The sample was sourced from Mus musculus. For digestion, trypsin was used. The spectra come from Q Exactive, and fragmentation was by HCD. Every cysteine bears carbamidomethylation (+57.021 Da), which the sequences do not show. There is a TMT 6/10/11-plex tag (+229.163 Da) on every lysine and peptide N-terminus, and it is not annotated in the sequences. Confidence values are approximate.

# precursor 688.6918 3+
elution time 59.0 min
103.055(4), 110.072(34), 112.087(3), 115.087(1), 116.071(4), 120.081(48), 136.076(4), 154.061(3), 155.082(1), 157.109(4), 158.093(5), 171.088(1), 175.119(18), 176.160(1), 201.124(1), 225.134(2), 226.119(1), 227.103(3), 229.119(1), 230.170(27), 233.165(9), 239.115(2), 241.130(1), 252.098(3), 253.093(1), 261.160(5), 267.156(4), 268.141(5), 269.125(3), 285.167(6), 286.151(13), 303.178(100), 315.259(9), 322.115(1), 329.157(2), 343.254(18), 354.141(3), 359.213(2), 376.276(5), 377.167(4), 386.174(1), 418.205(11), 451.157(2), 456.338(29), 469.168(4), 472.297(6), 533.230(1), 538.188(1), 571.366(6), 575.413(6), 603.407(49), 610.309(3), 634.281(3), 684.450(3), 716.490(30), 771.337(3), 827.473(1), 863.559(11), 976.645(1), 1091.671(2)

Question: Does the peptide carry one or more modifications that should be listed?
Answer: Yes, the peptide is modified: deamidation on N13.

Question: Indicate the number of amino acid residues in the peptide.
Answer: Residues: 15.

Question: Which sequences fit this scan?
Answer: ILFIFIDSDHTDN(+0.98)QR
ID confidence: 99%
Lower-ranked matches: n/a

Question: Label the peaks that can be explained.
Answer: 110.072 = immonium H, 112.087 = immonium R-NH3, 120.081 = immonium F, 157.109 = y1-H2O, 158.093 = y1-NH3, 175.119 = y1, 201.124 = int ID-CO, 229.119 = int ID, 230.170 = tag ion, 233.165 = int LF-CO, 239.115 = int HT, 253.093 = int DH, 261.160 = int LF, 285.167 = y2-H2O, 286.151 = y2-NH3, 303.178 = y2, 315.259 = a1, 343.254 = b1, 354.141 = int DHT, 377.167 = y6-H2O++, 386.174 = y6++, 418.205 = y3, 456.338 = b2, 469.168 = int DHTD, 533.230 = y4, 575.413 = a3, 603.407 = b3, 634.281 = y5, 716.490 = b4, 771.337 = y6, 863.559 = b5, 976.645 = b6, 1091.671 = b7

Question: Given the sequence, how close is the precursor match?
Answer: Computed m/z 688.6915, giving +0.4 ppm error.